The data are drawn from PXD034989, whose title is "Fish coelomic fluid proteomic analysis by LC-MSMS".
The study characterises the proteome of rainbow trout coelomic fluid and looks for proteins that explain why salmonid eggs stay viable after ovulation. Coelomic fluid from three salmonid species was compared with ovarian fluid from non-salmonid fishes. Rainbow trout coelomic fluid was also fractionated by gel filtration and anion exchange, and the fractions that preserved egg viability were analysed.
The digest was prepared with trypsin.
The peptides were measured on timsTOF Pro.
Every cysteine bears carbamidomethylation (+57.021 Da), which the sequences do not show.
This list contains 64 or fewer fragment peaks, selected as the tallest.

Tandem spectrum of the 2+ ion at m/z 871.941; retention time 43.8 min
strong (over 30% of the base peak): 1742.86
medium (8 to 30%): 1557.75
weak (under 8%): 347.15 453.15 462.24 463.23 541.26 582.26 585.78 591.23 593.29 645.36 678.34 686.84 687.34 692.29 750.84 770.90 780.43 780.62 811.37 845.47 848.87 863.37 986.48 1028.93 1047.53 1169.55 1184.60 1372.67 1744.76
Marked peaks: y7 at 645.36; b6-H2O at 678.34; y14^2 at 686.84; b7 at 811.37; y9 at 845.47; y11 at 1047.53; b11 at 1169.55; y12 at 1184.60; y14 at 1372.67; prec at 1742.86
Top candidate: LAWTSHDSTVAIAEGGK
ID confidence: 0.90
Mods: none | Chemical formula: C76H119N21O26 | Theoretical neutral mass: 1741.8635 Da | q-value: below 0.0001 | Observed mass: 1741.867 Da | Order not fixed by the main ion series: L1-W3, T4-S5, T9-V10, I12-K17